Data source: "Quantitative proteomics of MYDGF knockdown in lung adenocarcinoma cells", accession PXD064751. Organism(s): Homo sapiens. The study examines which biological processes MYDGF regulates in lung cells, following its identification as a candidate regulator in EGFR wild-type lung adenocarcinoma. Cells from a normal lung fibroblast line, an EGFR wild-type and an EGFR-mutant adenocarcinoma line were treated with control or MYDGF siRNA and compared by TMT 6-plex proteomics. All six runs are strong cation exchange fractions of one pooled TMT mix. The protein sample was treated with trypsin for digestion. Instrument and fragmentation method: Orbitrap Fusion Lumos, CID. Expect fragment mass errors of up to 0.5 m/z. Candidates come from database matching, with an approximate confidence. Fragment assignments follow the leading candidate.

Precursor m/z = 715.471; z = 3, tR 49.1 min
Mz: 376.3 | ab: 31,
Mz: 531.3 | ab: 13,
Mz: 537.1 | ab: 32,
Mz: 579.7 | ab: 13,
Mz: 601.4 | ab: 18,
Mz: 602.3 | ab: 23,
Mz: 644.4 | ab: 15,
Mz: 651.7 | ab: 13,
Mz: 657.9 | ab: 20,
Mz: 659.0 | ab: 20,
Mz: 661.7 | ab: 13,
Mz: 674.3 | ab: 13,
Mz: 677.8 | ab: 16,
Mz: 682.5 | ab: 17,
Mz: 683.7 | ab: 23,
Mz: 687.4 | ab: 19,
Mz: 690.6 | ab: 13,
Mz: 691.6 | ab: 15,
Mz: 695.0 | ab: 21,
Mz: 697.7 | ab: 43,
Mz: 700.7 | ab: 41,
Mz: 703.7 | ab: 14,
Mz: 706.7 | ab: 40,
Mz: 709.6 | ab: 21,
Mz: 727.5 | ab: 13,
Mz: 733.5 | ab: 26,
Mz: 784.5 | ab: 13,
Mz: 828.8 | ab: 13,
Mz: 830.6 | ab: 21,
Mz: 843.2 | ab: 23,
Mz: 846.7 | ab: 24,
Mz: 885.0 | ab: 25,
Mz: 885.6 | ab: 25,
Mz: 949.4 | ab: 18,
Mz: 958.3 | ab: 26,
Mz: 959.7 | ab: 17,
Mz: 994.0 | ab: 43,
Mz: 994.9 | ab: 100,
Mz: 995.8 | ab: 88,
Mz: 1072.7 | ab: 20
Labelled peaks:
y1: 376.3
y2: 733.5
y3: 846.7
y4: 959.7
y6²⁺: 601.4
y7²⁺: 657.9
y11²⁺: 843.2
b3: 531.3
b4: 644.4
b6: 830.6
b11²⁺: 706.7
b12²⁺: 885.0
b11-H2O²⁺: 697.7
b8²⁺ or y5²⁺: 537.1
b8 or y5: 1072.7
precursor-H2O³⁺: 709.6
Interpretation: (+229.16)-TEALSVIELLLK(+229.16)K(+229.16) - very strong
Mods: a TMT 6/10/11-plex tag on the N-terminus, a TMT 6/10/11-plex tag on K12 and a TMT 6/10/11-plex tag on K13
Theoretical neutral mass: 2143.3800 Da
Backbone bonds with an ion: 9 of 12
From protein: Proteasome adapter and scaffold protein ECM29 (ECPAS, Q5VYK3)
Measured neutral mass: 2143.391 Da
Stretches of unproven order: T1-E2, S5-V6, E8-L9